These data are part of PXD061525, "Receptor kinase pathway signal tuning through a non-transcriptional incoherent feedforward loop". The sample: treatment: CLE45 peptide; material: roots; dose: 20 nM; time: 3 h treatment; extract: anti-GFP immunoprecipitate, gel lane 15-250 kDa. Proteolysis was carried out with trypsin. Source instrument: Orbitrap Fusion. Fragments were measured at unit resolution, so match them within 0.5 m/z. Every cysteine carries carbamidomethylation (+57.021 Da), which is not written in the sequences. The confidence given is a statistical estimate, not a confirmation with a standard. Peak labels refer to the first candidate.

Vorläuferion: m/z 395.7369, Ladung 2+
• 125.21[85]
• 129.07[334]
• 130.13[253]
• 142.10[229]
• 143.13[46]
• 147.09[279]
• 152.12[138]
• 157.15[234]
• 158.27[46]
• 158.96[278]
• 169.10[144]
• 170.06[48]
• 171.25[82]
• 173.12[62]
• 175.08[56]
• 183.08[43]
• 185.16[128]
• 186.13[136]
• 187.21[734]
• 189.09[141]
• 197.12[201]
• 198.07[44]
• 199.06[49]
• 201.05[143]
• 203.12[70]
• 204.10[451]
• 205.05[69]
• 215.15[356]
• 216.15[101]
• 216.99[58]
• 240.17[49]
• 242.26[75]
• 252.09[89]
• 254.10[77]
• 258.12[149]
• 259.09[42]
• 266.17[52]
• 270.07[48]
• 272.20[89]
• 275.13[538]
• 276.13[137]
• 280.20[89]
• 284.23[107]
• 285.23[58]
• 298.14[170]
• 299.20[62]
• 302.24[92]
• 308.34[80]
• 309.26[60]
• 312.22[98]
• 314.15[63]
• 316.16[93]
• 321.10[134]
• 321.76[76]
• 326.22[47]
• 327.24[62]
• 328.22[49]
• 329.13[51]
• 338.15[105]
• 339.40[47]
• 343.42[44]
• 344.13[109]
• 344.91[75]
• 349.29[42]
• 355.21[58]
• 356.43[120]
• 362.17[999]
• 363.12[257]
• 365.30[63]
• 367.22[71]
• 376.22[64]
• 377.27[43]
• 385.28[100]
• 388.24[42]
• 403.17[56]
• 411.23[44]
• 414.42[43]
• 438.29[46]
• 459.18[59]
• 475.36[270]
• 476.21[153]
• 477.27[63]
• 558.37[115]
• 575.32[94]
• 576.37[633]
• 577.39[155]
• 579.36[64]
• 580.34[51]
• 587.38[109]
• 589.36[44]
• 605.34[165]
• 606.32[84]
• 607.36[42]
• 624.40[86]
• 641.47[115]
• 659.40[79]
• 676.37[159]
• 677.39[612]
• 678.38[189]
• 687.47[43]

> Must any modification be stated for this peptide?
No modifications to list.

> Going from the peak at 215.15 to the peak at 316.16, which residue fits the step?
The two peaks differ by 101.01; this matches threonine (T), residue mass 101.05.

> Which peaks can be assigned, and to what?
147.09 y1, 204.10 y2, 275.13 y3, 362.17 y4, 475.36 y5, 576.37 y6, 677.39 y7, 215.15 b2, 316.16 b3, 587.38 b6, 129.07 y1-H2O, 186.13 y2-H2O, 258.12 y3-NH3, 659.40 y7-H2O, 197.12 b2-H2O, 298.14 b3-H2O, 411.23 b4-H2O, 187.21 a2, 363.12 y4 isotope, 577.39 y6 isotope, 678.38 y7 isotope

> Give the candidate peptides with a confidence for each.
LTTLSAGK, 99%

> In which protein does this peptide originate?
Expansin-B3 (EXPB3, Q9M0I2), residues 229 to 236 (not unique: other genes encoding it, 2).

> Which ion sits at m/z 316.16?
Peak at m/z 316.16, assigned b3: the first 3 residues (LTT), charge 1+.